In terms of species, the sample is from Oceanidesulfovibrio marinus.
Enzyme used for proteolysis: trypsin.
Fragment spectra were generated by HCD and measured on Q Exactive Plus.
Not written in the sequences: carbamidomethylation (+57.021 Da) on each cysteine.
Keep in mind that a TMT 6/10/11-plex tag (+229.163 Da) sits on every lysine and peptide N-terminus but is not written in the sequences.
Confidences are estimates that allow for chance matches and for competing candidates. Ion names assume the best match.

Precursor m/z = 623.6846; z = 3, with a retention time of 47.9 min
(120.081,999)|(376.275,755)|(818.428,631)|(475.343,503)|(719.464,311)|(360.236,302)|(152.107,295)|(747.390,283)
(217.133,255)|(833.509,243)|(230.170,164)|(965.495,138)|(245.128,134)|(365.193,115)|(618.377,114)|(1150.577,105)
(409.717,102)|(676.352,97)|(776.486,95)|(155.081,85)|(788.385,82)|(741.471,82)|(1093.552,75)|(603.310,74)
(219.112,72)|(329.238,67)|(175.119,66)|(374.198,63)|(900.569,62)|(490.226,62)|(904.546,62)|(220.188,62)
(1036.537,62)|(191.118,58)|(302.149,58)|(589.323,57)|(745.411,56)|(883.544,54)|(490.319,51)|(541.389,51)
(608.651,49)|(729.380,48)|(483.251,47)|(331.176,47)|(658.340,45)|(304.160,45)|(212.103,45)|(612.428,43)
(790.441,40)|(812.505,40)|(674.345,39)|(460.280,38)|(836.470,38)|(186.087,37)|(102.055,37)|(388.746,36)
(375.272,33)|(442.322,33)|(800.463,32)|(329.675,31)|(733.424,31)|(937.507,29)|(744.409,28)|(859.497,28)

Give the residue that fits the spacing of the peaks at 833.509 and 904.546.
Gap 71.037: alanine (A), residue mass 71.037.

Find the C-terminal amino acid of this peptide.
Lysine [K].

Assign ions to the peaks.
y1 (376.275), y2 (475.343), y4 (719.464), y4 2+ (360.236), y5 (776.486), y5 2+ (388.746), y6 (833.509), y7 (904.546), b1 (329.238), b2 (460.280), b3 (589.323), b4 (676.352), b5 (747.390), b6 (818.428), b7 (965.495), b8 (1036.537), b9 (1093.552), b10 (1150.577), b4-H2O (658.340), b5-H2O (729.380), a7 (937.507), internal GP (155.081), internal AGG (186.087), internal AF-CO (191.118), internal GGP (212.103), internal PF-CO (217.133), internal AF (219.112), internal PF (245.128), internal GPF (302.149), imm(E) (102.055), imm(F) (120.081), cleaved tag (230.170)

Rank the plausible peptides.
VMESAAFAGGPFVK
Confidence: 0.99